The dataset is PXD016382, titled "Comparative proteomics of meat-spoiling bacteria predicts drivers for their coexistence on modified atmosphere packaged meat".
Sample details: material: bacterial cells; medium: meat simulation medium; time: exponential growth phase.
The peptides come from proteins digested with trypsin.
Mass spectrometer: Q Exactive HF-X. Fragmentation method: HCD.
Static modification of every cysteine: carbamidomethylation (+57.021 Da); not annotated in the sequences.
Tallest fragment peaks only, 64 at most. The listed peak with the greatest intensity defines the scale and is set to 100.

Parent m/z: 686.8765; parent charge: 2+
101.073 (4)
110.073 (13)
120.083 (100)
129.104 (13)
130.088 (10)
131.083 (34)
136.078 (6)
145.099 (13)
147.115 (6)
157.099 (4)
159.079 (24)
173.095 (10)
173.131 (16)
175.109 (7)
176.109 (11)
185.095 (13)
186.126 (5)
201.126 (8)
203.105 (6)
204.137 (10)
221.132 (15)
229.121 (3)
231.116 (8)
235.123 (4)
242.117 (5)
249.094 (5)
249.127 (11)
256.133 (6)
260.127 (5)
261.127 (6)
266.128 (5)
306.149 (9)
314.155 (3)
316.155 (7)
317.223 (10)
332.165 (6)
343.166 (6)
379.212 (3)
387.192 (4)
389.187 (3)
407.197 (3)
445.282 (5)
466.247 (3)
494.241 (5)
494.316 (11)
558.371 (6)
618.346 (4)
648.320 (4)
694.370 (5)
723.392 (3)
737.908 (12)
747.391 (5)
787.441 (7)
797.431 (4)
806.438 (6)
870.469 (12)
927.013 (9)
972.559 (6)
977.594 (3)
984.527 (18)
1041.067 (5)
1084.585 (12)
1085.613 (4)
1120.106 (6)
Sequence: M(ox)TFEQILPHLK
Assignment confidence: 50%
Other possibilities: -
Peaks accounted for: 120.08: Imm-F | 110.07: Imm-H | 494.32: y4 | 130.09: y1-NH3 | 147.12: y1 | 249.09: b2 | 977.59: y8